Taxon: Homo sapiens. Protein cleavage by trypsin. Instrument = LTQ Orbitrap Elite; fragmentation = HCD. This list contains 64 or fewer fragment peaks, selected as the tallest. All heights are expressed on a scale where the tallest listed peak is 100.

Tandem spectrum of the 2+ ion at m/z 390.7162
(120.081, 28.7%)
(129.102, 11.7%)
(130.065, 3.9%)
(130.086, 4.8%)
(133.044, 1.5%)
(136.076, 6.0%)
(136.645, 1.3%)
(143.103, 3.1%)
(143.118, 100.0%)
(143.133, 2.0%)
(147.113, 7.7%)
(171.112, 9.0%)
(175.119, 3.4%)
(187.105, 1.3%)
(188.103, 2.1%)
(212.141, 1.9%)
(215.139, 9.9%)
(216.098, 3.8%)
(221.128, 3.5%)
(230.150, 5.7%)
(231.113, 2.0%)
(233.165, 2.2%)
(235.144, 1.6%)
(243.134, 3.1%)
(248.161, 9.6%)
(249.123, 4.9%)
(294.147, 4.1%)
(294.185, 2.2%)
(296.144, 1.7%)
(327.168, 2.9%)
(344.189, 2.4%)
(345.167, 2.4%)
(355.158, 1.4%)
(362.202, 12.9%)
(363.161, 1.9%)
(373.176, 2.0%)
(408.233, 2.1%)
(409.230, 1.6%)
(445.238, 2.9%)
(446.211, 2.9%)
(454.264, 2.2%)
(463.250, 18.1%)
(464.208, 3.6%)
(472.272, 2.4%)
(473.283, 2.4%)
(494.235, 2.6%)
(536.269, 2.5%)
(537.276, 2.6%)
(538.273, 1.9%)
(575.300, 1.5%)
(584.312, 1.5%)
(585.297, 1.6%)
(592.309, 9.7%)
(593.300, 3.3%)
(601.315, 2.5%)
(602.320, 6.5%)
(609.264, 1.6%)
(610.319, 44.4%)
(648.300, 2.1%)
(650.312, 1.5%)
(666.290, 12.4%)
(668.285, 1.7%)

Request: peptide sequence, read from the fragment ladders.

Precursor m/z 390.7162, charge 2+, neutral mass 779.418 Da.

y series, read from the C-terminus, beginning at water plus a proton (19.018):
y1 147.113: +128.095 = K
y2 248.161: +101.048 = T
y3 362.202: +114.041 = N
y4 463.250: +101.048 = T
y5 610.319: +147.069 = F
Final y -> MH+: 170.11 = a gap that may be A + V, or G + L/I (this step gives no order)

What the steps support is [170.11]FTNTK; they leave the rest open.

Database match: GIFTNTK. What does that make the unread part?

- GI: calculated 170.106, observed 170.11
Whole peptide: calculated 779.418 Da, measured 779.418.

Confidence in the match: 0.99
What each peak is:
m/z 120.081: F immonium
m/z 129.102: y1-H2O
m/z 130.086: y1-NH3
m/z 143.118: a2
m/z 147.113: y1
m/z 171.112: b2
m/z 188.103: int. TN-CO
m/z 216.098: int. TN
m/z 221.128: int. FT-CO
m/z 230.150: y2-H2O
m/z 231.113: int. FT-H2O
m/z 248.161: y2
m/z 249.123: int. FT
m/z 344.189: y3-H2O
m/z 362.202: y3
m/z 445.238: y4-H2O
m/z 463.250: y4
m/z 592.309: y5-H2O
m/z 610.319: y5